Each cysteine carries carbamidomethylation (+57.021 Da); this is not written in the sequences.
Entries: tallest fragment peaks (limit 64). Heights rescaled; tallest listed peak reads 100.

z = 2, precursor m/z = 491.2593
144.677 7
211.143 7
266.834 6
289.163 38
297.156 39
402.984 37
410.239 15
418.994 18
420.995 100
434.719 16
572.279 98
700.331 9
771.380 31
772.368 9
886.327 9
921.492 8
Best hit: LPAQPADNR (prob. 99%)
Modifications: none; Elemental formula: C41H68N14O14; Calculated mass: 980.5039 Da; Error: +0.1 ppm; Matched intensity: 57%; Backbone bonds with an ion: 5 of 8; Protein match: N-terminal acetyltransferase B complex subunit MDM20 homolog (LOC113502879, A0A7E5WIA1); Protein positions: 620-628; Taxon: Trichoplusia ni; Neutral mass: 980.504 Da; Order not shown by the fragments: P5-D7, N8-R9
Matched peaks:
211.14 → b2
289.16 → y2
297.16 → internal-PAQ
410.24 → b4
434.72 → y8^2
572.28 → y5
700.33 → y6
771.38 → y7

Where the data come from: Species in the dataset: Spodoptera frugiperda and Trichoplusia ni. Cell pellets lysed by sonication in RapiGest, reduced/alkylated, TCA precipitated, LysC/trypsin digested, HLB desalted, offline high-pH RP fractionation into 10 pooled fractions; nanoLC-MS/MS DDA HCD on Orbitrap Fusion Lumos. Experimental condition: strain: High Five; material: cells; extract: tryptic peptides, high pH reversed-phase prefractionated; method: MaxQuant Andromeda peak list, HCD FTMS. The enzyme used for digestion was trypsin. Fragments with a clear isotope pattern were recalculated as singly charged ions.